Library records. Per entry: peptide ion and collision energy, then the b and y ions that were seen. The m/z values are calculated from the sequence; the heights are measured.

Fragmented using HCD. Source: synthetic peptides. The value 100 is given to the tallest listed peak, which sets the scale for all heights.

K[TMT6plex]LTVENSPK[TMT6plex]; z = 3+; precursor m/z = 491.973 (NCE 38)
237.168 Th / 19 <y2++>
376.276 Th / 39 <y1+>
471.349 Th / 23 <b2+>
473.328 Th / 100 <y2+>
560.361 Th / 12 <y3+>
572.397 Th / 47 <b3+>
671.465 Th / 16 <b4+>
674.403 Th / 17 <y4+>
800.508 Th / 9 <b5+>
803.446 Th / 6 <y5+>
914.551 Th / 4 <b6+>

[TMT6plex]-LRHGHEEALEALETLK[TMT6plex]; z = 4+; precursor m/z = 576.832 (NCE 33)
245.184 Th / 3 <y2++>
343.254 Th / 3 <b1+>
363.531 Th / 3 <b7+++>
376.276 Th / 84 <y1+>
387.211 Th / 8 <b8+++>
415.751 Th / 4 <b5++>
424.905 Th / 2 <b9+++>
467.919 Th / 5 <b10+++>
480.272 Th / 7 <b6++>
489.360 Th / 33 <y2+>
491.598 Th / 3 <b11+++>
499.355 Th / 2 <b2+>
544.794 Th / 31 <b7++>
572.307 Th / 2 <b13+++>
580.312 Th / 59 <b8++>
590.407 Th / 31 <y3+>
636.854 Th / 46 <b9++>
701.375 Th / 100 <b10++>
719.450 Th / 17 <y4+>
736.894 Th / 74 <b11++>
793.436 Th / 9 <b12++>
830.495 Th / 2 <b5+>
832.534 Th / 1 <y5+>
857.957 Th / 5 <b13++>
1088.580 Th / 1 <b7+>

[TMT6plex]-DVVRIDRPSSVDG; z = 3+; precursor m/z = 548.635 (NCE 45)
191.066 Th / 40 <y2+>
345.197 Th / 90 <b1+>
350.221 Th / 39 <b4++>
406.763 Th / 6 <b5++>
444.266 Th / 93 <b2+>
464.277 Th / 100 <b6++>
542.327 Th / 7 <b7++>
543.334 Th / 37 <b3+>
634.370 Th / 14 <b9++>
650.354 Th / 27 <y12++>
717.353 Th / 21 <y7+>
832.380 Th / 8 <y8+>
945.464 Th / 20 <y9+>

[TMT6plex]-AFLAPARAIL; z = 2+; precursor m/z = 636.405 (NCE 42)
132.102 Th / 3 <y1+>
245.186 Th / 6 <y2+>
301.207 Th / 77 <b1+>
448.276 Th / 58 <b2+>
472.324 Th / 5 <y4+>
478.798 Th / 45 <b7++>
514.316 Th / 9 <b8++>
543.361 Th / 2 <y5+>
561.360 Th / 57 <b3+>
570.858 Th / 4 <b9++>
632.397 Th / 100 <b4+>
640.414 Th / 19 <y6+>
711.451 Th / 18 <y7+>
729.450 Th / 2 <b5+>
800.487 Th / 9 <b6+>
824.535 Th / 12 <y8+>
956.588 Th / 2 <b7+>
971.604 Th / 17 <y9+>

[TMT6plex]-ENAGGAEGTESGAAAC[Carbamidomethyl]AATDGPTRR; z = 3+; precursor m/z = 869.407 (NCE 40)
175.119 Th / 21 <y1+>
293.675 Th / 100 <y5++>
331.220 Th / 5 <y2+>
359.213 Th / 10 <b1+>
401.712 Th / 2 <y7++>
437.230 Th / 2 <y8++>
473.256 Th / 10 <b2+>
544.293 Th / 8 <b3+>
586.342 Th / 25 <y5+>
588.283 Th / 2 <y11++>
601.314 Th / 7 <b4+>
623.802 Th / 3 <y12++>
658.336 Th / 14 <b5+>
659.320 Th / 4 <y13++>
729.373 Th / 24 <b6+>
731.347 Th / 5 <y15++>
858.415 Th / 20 <b7+>
874.903 Th / 4 <y18++>
915.437 Th / 11 <b8+>
1003.453 Th / 2 <y21++>
1016.485 Th / 8 <b9+>
1124.504 Th / 3 <y24++>
1145.527 Th / 6 <b10+>
1216.551 Th / 3 <b24++>
1232.559 Th / 4 <b11+>
1289.581 Th / 3 <b12+>
1360.618 Th / 2 <b13+>

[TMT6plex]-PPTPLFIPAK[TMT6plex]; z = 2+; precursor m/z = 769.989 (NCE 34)
327.223 Th / 5 <b1+>
376.276 Th / 24 <y1+>
424.276 Th / 1 <b2+>
447.313 Th / 2 <y2+>
525.323 Th / 32 <b3+>
544.366 Th / 100 <y3+>
657.450 Th / 16 <y4+>
735.460 Th / 10 <b5+>
804.518 Th / 9 <y5+>
882.529 Th / 22 <b6+>
917.602 Th / 2 <y6+>
995.613 Th / 28 <b7+>
1014.655 Th / 18 <y7+>
1115.703 Th / 2 <y8+>
1163.703 Th / 3 <b9+>
1212.755 Th / 10 <y9+>

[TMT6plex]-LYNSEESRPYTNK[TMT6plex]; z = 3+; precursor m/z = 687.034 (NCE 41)
343.254 Th / 84 <b1+>
376.276 Th / 42 <y1+>
426.245 Th / 9 <y5++>
490.319 Th / 42 <y2+>
504.295 Th / 6 <y6++>
506.318 Th / 50 <b2+>
547.811 Th / 52 <y7++>
591.366 Th / 61 <y3+>
604.809 Th / 14 <b8++>
612.333 Th / 13 <y8++>
620.361 Th / 48 <b3+>
676.854 Th / 2 <y9++>
707.393 Th / 33 <b4+>
720.370 Th / 10 <y10++>
754.430 Th / 28 <y4+>
777.391 Th / 11 <y11++>
785.391 Th / 3 <b11++>
836.435 Th / 52 <b5+>
842.412 Th / 4 <b12++>
851.482 Th / 100 <y5+>
858.923 Th / 29 <y12++>
965.478 Th / 38 <b6+>
1052.510 Th / 16 <b7+>
1094.616 Th / 3 <y7+>

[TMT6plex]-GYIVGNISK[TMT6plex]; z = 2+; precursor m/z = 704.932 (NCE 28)
287.192 Th / 23 <b1+>
376.276 Th / 25 <y1+>
450.255 Th / 50 <b2+>
463.308 Th / 58 <y2+>
563.339 Th / 72 <b3+>
576.392 Th / 15 <y3+>
662.407 Th / 64 <b4+>
690.435 Th / 24 <y4+>
719.429 Th / 19 <b5+>
747.456 Th / 100 <y5+>
833.472 Th / 27 <b6+>
846.525 Th / 68 <y6+>
946.556 Th / 21 <b7+>
959.609 Th / 24 <y7+>
1033.588 Th / 11 <b8+>
1122.672 Th / 7 <y8+>

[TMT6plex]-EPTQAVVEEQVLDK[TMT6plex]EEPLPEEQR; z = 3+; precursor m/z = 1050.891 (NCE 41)
175.119 Th / 29 <y1+>
303.178 Th / 50 <y2+>
359.213 Th / 100 <b1+>
432.220 Th / 18 <y3+>
456.266 Th / 9 <b2+>
557.313 Th / 11 <b3+>
561.263 Th / 2 <y4+>
658.315 Th / 30 <y5+>
685.372 Th / 25 <b4+>
742.401 Th / 22 <y10++>
756.409 Th / 44 <b5+>
771.400 Th / 3 <y6+>
799.915 Th / 3 <y11++>
855.477 Th / 28 <b6+>
868.452 Th / 46 <y7+>
905.991 Th / 1 <y13++>
954.546 Th / 10 <b7+>
997.495 Th / 11 <y8+>
1013.067 Th / 1 <b14++>
1034.542 Th / 1 <y15++>
1077.588 Th / 1 <b15++>
1083.588 Th / 6 <b8+>
1099.063 Th / 1 <y16++>
1126.537 Th / 5 <y9+>
1142.110 Th / 1 <b16++>
1212.631 Th / 5 <b9+>
1340.690 Th / 3 <b10+>
1396.729 Th / 1 <y22++>
1483.795 Th / 7 <y10+>
1598.822 Th / 2 <y11+>
1711.906 Th / 1 <y12+>